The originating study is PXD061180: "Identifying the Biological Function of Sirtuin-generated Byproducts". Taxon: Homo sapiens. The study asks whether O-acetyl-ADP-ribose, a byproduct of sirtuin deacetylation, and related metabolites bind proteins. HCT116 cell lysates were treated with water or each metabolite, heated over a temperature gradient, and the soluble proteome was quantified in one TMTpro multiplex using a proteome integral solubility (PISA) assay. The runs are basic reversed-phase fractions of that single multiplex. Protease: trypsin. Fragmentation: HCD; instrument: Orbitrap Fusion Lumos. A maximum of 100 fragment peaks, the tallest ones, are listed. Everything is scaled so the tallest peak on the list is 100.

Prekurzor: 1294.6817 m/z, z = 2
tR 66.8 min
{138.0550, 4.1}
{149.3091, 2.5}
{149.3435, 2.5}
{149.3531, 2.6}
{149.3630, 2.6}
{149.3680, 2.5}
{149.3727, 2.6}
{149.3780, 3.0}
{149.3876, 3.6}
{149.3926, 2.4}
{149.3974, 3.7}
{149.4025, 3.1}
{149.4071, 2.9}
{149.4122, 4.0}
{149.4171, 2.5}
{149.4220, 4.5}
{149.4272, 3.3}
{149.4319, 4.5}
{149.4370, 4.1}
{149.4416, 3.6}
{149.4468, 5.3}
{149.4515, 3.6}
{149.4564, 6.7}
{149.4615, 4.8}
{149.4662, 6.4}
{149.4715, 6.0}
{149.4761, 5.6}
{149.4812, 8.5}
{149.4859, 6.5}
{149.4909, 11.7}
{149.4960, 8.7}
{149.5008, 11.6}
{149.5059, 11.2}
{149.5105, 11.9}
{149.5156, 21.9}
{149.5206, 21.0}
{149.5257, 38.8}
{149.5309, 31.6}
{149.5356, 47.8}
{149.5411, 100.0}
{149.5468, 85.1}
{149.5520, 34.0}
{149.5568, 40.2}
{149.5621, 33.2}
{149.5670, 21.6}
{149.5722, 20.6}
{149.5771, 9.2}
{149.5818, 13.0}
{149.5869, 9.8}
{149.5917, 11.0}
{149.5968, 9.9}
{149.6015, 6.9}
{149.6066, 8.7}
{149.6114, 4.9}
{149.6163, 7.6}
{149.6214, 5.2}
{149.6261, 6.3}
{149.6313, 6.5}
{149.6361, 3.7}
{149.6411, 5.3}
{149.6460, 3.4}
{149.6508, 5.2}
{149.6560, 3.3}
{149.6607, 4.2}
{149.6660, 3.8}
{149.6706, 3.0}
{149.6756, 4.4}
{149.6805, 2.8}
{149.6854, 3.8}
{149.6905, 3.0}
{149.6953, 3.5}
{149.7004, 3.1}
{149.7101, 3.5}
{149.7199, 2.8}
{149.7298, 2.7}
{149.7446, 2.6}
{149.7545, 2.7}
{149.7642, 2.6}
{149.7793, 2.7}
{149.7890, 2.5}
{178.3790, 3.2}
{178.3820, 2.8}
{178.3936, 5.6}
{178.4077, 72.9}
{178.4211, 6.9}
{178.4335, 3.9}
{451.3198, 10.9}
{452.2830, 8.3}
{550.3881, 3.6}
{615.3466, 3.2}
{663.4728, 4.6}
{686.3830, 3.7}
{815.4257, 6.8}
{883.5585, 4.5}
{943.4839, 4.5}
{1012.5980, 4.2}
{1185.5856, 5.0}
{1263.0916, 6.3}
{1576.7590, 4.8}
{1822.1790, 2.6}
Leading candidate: (tmtpro)-FYAEQGGQIYDEGYLVK(tmtpro) (90%)
Mods: a TMTpro tag on the N-terminus and a TMTpro tag on K17 | Molecular formula: C108[13C]14H180N22[15N]4O35 | Precursor error: +1.3 ppm | From protein: Alanine--tRNA ligase, cytoplasmic (AARS1, P49588) | Taxon: Homo sapiens | Observed mass: 2587.349 Da | Order not fixed by the main ion series: G6-Q8, I9-D11, G13-Y14
Fragment assignments: 451.32: y1; 452.28: b1; 815.43: b4; 1185.59: b8; 1576.76: b11; 663.47: y3; 943.48: b5; 883.56: y5; 1012.60: y6; 686.38: b3; 550.39: y2; 615.35: b2